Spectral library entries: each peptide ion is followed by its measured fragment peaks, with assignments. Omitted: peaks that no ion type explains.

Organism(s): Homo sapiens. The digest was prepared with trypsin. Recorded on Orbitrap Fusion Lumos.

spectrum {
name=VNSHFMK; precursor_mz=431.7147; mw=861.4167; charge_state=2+
mz	rel. int.	Ion
110.071	72	immonium H
120.080	62	immonium F
129.102	71	y_1-H2O
130.086	45	y_1-NH3
147.112	82	y_1
214.119	21	b_2
278.150	18	y_2
425.222	76	y_3
562.281	41	y_4
649.311	53	y_5
745.350	17	y_6-H2O
746.334	23	y_6-NH3
763.356	100	y_6
}
Confidence: secure, 99%